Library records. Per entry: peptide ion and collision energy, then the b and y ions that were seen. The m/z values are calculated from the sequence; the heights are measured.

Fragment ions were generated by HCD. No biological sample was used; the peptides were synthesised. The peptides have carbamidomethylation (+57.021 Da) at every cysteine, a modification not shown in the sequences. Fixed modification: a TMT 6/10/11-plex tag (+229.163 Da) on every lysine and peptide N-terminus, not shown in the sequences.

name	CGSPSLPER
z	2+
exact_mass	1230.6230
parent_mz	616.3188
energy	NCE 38
m/z  Relative intensity  label
175.119  999  y(1)
390.201  240  b(1)
401.214  230  y(3)
447.222  110  b(2)
514.298  50  y(4)
534.254  440  b(3)
698.383  160  y(6)
718.339  509  b(5)
785.415  90  y(7)
831.423  490  b(6)
842.437  250  y(8)
1057.519  180  b(8)

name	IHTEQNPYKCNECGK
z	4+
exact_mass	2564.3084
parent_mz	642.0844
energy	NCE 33
m/z  Relative intensity  label
240.660  50  b(2)(2+)
291.184  120  b(3)(2+)
297.168  30  y(3)(2+)
343.254  50  b(1)
355.705  170  b(4)(2+)
376.276  60  y(1)
419.735  330  b(5)(2+)
433.297  260  y(2)
476.756  450  b(6)(2+)
480.313  170  b(2)
523.964  30  b(9)(3+)
525.282  70  b(7)(2+)
538.611  380  y(9)(3+)
576.625  30  y(10)(3+)
577.308  20  b(10)(3+)
581.361  50  b(3)
593.328  320  y(3)
615.322  30  b(11)(3+)
658.337  40  b(12)(3+)
677.355  310  y(7)(2+)
710.403  190  b(4)
722.370  90  y(4)
758.886  170  y(8)(2+)
785.443  40  b(9)(2+)
807.413  999  y(9)(2+)
836.413  40  y(5)
838.462  70  b(5)
864.434  230  y(10)(2+)
928.463  70  y(11)(2+)
952.505  150  b(6)
996.444  50  y(6)

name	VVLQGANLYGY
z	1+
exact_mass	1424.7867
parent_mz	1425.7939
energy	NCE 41
m/z  Relative intensity  label
329.239  999  b(1)
428.307  839  b(2)
541.391  360  b(3)
669.450  220  b(4)
726.471  210  b(5)
797.508  90  b(6)
911.551  80  b(7)

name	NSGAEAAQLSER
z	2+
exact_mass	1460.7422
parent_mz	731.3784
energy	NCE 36
m/z  Relative intensity  label
175.119  999  y(1)
304.162  80  y(2)
344.213  619  b(1)
391.194  110  y(3)
431.245  290  b(2)
488.267  180  b(3)
504.278  120  y(4)
559.304  290  b(4)
632.336  130  y(5)
688.346  809  b(5)
703.373  170  y(6)
759.383  649  b(6)
774.410  529  y(7)
830.421  649  b(7)
903.453  210  y(8)
958.479  749  b(8)
974.490  160  y(9)
1031.512  490  y(10)
1071.563  270  b(9)
1118.544  609  y(11)
1158.595  130  b(10)
1287.638  350  b(11)

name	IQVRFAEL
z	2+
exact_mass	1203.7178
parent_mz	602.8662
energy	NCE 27
m/z  Relative intensity  label
132.102  30  y(1)
261.145  20  y(2)
332.182  20  y(3)
343.254  50  b(1)
363.745  90  b(4)(2+)
437.279  90  b(5)(2+)
472.798  150  b(6)(2+)
479.250  20  y(4)
537.319  999  b(7)(2+)
726.482  20  b(4)
734.420  20  y(6)
862.478  40  y(7)
873.551  30  b(5)
944.588  50  b(6)
1073.630  30  b(7)

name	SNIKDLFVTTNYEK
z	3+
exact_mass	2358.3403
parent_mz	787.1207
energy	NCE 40
m/z  Relative intensity  label
317.202  60  b(1)
376.276  460  y(1)
431.245  120  b(2)
451.297  60  b(4)(2+)
505.318  200  y(2)
508.811  999  b(5)(2+)
544.329  70  b(3)
565.353  360  b(6)(2+)
638.887  390  b(7)(2+)
668.382  160  y(3)
688.421  170  b(8)(2+)
738.945  70  b(9)(2+)
782.425  150  y(4)
789.469  20  b(10)(2+)
846.490  60  b(11)(2+)
883.472  150  y(5)
901.587  20  b(4)
908.516  20  y(11)(2+)
984.520  230  y(6)
992.543  10  b(13)(2+)
1016.614  130  b(5)
1022.080  10  y(13)(2+)
1083.588  90  y(7)
1129.698  50  b(6)
1230.657  60  y(8)
1276.767  60  b(7)
1343.741  50  y(9)
1375.835  30  b(8)
1458.768  20  y(10)

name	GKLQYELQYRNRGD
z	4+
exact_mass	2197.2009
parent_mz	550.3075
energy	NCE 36
m/z  Relative intensity  label
134.045  40  y(1)
191.066  20  y(2)
309.159  10  y(5)(2+)
322.728  60  b(2)(2+)
347.167  30  y(3)
379.270  130  b(3)(2+)
390.691  30  y(6)(2+)
443.300  470  b(4)(2+)
461.210  60  y(4)
511.262  420  y(8)(2+)
524.831  430  b(5)(2+)
580.007  50  b(10)(3+)
589.353  999  b(6)(2+)
618.021  50  b(11)(3+)
638.013  20  y(13)(3+)
645.895  200  b(7)(2+)
709.924  70  b(8)(2+)
721.345  30  y(11)(2+)
777.887  40  y(12)(2+)

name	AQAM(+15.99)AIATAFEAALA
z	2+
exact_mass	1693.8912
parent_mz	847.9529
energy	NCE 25
m/z  Relative intensity  label
203.139  105  y(2)
647.338  105  b(4)
718.376  158  b(5)
793.409  105  y(8)
831.460  999  b(6)
902.497  736  b(7)
1003.544  526  b(8)
1074.582  894  b(9)
1221.650  263  b(10)
1350.693  158  b(11)

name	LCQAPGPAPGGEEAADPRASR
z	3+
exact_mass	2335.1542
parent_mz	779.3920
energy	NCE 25
m/z  Relative intensity  label
293.675  999  y(5)(2+)
422.225  20  y(8)(2+)
486.746  10  y(9)(2+)
586.342  20  y(5)
656.816  30  y(13)(2+)
702.381  50  b(4)
817.898  40  y(17)(2+)
856.455  10  b(6)
997.461  10  y(20)(2+)
1024.545  40  b(8)
1750.827  150  b(16)

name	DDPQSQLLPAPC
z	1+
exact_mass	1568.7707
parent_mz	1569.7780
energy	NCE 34
m/z  Relative intensity  label
179.048  30  y(1)
276.101  260  y(2)
345.197  130  b(1)
347.138  20  y(3)
444.191  30  y(4)
460.224  999  b(2)
557.277  60  y(5)
685.335  150  b(4)
772.367  140  b(5)
900.426  719  b(6)
1013.510  849  y(9)
1126.594  519  b(8)
1223.647  30  b(9)
1294.684  60  b(10)